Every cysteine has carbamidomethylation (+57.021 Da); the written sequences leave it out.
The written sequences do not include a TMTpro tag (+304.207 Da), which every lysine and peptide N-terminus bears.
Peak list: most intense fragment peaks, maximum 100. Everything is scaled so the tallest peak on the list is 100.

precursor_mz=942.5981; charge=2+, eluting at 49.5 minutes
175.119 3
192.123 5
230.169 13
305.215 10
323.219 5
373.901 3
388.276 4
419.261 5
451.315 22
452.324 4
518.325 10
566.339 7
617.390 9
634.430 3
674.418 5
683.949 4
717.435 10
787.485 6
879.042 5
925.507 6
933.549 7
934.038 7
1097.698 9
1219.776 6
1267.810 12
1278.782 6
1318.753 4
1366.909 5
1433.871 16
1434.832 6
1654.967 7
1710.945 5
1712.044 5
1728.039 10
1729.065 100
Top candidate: GGVVGIKVDK, probability 99%
Modifications: only the fixed ones | Formula: C67[13C]21H153N15[15N]6O22 | Monoisotopic mass: 1883.2026 Da | Share of listed intensity explained: 37% | Bonds covered: 8 of 9 | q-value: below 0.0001 | Order not shown by the fragments: G1-G2
Annotated peaks:
y1 451.315
y2 566.339
y4 1097.698
y6 1267.810
y7 1366.909
y7++ 683.949
b2 419.261
b3 518.325
b4 617.390
b5 674.418
b6 787.485
b7 1219.776
b9 1433.871
b9++ 717.435

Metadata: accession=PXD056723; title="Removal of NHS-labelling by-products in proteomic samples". Organisms in this study: Homo sapiens and Bos taurus. Recorded for this sample: strain: Expi293; material: cell line tryptic peptides; treatment: Tris quench. Digestion: trypsin. Data were collected with HCD fragmentation on Orbitrap Ascend.